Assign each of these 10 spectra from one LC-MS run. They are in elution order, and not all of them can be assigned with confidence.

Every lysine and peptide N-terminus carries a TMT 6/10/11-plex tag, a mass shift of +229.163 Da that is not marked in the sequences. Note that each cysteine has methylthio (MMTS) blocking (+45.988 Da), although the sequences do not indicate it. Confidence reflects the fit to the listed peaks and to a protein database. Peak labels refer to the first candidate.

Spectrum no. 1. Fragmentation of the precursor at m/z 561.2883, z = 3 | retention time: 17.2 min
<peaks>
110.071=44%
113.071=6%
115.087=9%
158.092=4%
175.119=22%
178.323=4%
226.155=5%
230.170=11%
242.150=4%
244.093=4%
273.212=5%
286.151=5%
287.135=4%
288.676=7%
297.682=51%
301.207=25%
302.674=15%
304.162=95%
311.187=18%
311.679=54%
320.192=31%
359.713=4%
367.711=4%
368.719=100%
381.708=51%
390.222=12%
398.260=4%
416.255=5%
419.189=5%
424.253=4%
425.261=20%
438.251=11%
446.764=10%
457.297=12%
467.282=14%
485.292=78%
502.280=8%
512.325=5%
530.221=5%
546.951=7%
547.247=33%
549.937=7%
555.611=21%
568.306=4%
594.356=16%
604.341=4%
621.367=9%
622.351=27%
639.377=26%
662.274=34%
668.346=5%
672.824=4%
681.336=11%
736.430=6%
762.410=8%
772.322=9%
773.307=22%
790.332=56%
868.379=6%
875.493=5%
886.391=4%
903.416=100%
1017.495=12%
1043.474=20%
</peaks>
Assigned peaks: y1 175.12, y2 304.16, y3 419.19, y4 547.25, y5 662.27, y6 790.33, y7 903.42, b1 301.21, b2 398.26, b3 485.29, b4 622.35, b4²⁺ 311.68, y1-NH3 158.09, y2-H2O 286.15, y2-NH3 287.14, y4-NH3 530.22, y6-H2O 772.32, y6-NH3 773.31, y7-NH3 886.39, b3-H2O 467.28, b4-H2O 604.34, b4-H2O²⁺ 302.67, a1 273.21, a3 457.30, a4 594.36, LQ internal 242.15, QD internal 244.09, imm. H 110.07, cleaved tag 230.17
Peptide call: APSHRLQDQDER isolated at M+1 (prob. 90%)

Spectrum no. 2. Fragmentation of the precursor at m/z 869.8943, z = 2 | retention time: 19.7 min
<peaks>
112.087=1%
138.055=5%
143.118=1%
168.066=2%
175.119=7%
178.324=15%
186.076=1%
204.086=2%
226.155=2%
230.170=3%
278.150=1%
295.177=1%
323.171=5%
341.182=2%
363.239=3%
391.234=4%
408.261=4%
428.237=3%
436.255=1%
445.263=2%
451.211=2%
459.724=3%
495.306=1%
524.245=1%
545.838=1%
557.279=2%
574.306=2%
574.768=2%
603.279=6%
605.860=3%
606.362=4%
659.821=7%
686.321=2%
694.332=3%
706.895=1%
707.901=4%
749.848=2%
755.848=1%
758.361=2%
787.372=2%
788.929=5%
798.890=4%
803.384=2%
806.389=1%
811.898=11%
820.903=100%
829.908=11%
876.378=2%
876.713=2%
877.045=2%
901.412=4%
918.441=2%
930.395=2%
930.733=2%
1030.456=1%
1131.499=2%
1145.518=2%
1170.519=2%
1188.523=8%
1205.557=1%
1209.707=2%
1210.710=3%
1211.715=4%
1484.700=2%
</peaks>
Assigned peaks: no ion series assigned
Peptide call: unassigned

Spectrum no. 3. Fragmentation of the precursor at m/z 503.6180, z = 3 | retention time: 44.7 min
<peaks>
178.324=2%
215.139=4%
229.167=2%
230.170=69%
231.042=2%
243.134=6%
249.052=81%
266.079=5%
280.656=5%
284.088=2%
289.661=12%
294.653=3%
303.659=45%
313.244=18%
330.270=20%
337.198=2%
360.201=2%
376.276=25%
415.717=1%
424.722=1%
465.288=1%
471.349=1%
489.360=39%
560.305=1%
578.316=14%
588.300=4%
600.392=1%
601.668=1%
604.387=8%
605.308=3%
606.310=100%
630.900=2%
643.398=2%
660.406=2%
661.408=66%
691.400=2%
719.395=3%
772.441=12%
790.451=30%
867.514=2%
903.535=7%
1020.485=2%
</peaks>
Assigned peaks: no ion series assigned
Peptide call: no reliable match

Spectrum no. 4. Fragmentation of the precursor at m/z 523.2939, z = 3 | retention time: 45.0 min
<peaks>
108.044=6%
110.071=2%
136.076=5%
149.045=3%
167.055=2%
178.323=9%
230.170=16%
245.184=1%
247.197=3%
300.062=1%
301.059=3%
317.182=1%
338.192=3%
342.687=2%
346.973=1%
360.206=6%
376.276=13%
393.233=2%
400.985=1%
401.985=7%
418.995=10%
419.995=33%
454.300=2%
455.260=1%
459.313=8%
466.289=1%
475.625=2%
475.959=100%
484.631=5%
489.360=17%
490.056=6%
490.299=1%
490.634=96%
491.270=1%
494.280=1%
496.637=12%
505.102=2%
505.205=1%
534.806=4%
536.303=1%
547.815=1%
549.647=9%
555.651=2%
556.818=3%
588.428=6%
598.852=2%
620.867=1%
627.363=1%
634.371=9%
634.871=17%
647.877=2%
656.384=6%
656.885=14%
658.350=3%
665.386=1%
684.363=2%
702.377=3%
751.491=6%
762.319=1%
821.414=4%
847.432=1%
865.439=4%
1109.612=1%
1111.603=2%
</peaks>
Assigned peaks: y1 376.28, y2 489.36, y2²⁺ 245.18, y3 588.43, y4 751.49, y5²⁺ 454.30, b1 393.23, b2 494.28, b4-H3PO4²⁺ 360.21, b6-H3PO4²⁺ 491.27, b7-H3PO4²⁺ 547.82, a2 466.29, precursor-H3PO4³⁺ 490.63, imm. Y 136.08, cleaved tag 230.17
Peptide call: YTS(+79.97)RYVLK (prob. 95%)

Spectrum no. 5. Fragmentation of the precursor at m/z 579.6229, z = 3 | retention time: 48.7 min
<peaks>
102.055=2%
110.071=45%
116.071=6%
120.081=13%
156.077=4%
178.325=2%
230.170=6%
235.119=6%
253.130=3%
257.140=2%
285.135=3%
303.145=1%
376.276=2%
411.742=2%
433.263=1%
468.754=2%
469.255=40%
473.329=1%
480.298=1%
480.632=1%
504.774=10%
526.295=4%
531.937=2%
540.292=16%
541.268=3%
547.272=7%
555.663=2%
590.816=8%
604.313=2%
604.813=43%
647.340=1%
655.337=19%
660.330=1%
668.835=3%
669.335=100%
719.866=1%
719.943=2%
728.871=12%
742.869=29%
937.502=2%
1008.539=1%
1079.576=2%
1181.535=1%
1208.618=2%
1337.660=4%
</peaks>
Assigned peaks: no ion series assigned
Peptide call: unassigned

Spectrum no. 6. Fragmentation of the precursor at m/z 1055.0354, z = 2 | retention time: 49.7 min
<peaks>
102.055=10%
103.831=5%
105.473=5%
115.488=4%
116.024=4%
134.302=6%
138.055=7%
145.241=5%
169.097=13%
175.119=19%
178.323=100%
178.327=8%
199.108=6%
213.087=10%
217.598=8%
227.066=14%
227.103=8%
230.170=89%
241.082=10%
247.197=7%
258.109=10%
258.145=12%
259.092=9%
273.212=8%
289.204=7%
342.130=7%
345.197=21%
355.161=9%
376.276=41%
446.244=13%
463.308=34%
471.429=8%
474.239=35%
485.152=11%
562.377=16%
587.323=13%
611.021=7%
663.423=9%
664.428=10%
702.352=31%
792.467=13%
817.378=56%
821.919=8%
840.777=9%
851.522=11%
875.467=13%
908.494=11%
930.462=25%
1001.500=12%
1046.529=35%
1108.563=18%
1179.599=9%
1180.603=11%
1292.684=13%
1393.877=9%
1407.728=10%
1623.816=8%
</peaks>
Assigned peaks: no ion series assigned
Peptide call: unknown

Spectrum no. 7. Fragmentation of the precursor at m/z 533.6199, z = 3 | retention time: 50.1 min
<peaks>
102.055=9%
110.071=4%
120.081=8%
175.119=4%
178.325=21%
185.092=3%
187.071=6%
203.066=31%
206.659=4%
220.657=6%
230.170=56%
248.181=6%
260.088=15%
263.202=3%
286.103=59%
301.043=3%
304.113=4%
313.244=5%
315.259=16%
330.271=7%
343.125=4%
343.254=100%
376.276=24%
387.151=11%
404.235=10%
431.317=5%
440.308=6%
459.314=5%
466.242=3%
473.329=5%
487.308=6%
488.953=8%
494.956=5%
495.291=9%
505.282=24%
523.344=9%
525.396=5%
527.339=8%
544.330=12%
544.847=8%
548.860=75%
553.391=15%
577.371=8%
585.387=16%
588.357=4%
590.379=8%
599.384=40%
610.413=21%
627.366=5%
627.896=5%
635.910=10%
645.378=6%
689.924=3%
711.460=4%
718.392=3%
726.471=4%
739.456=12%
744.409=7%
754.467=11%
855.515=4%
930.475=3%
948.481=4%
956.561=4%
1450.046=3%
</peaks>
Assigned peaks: y2 301.04, b1 343.25, b2 440.31, b3 553.39, b4 610.41, b5 739.46, b6²⁺ 548.86, b7²⁺ 599.38, y2-H3PO4 203.07, y3-H3PO4 304.11, y7-H3PO4 948.48, b7-H2O²⁺ 590.38, a1 315.26, a3 525.40, a5 711.46, GE internal 187.07, KT-CO internal 431.32, KT internal 459.31, EK internal 487.31, GEK internal 544.33, EKT internal 588.36, GEKT internal 645.38, PLGEK internal 754.47, PLGEKT internal 855.52, imm. E 102.06, cleaved tag 230.17
Peptide call: LPLGEKTTS(+79.97)D (prob. 90%)

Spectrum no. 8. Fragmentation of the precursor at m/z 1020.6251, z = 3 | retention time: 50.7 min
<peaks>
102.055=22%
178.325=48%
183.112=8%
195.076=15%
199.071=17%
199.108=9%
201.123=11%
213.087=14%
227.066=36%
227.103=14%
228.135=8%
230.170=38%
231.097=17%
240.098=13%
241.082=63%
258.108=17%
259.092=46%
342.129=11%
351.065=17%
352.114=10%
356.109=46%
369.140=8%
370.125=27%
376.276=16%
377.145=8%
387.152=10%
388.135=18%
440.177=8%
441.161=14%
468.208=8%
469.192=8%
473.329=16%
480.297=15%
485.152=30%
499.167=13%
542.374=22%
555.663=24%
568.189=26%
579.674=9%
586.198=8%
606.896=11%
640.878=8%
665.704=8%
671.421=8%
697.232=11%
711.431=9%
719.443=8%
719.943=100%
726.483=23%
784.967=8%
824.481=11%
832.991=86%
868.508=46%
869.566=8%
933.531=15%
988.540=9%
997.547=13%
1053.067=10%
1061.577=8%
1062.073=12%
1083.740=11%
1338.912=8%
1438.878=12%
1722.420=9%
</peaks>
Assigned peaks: no ion series assigned
Peptide call: no peptide assigned

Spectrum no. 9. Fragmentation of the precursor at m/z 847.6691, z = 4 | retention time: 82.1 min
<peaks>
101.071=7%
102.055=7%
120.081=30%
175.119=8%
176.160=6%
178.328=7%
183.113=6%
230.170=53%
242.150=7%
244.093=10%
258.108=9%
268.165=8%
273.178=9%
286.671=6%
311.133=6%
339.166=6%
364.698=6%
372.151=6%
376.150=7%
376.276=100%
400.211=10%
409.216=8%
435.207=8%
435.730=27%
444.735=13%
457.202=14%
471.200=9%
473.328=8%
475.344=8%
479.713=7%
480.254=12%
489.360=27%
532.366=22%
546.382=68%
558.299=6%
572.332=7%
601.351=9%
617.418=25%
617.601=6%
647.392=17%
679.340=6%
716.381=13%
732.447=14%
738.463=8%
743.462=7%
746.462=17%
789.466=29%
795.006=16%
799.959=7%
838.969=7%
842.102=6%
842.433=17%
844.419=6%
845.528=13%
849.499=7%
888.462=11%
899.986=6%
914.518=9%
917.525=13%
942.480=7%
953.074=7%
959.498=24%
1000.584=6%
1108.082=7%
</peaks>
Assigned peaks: no ion series assigned
Peptide call: unidentified

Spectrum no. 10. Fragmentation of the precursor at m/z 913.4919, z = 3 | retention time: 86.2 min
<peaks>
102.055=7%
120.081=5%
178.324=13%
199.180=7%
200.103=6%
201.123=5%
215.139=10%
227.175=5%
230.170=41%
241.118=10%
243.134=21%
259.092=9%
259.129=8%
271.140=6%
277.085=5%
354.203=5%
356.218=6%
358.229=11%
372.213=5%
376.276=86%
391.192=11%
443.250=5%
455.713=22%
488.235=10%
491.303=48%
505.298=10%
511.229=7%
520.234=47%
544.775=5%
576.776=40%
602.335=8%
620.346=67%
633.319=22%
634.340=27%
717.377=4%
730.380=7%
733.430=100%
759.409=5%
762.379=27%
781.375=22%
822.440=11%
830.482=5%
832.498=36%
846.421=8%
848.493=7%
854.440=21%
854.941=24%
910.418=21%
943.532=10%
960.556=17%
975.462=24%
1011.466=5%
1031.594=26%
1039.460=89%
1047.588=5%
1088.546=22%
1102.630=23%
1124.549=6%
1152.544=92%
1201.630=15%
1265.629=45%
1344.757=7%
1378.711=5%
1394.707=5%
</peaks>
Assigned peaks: no ion series assigned
Peptide call: unidentified

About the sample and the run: The origin of the sample is Mus musculus. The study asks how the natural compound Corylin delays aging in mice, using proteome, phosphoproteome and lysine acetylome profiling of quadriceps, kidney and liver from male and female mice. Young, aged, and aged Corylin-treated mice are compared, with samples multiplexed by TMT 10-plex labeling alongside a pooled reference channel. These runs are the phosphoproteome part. Conditions of this sample: strain: C57BL/6J; material: quadriceps muscle; extract: TiO2 phosphopeptide enrichment (acetyl-lysine flow-through); sex: male; mixed groups: young, aged, aged + Corylin, pooled reference. Proteins were digested with trypsin. Instrument | Orbitrap Fusion Lumos.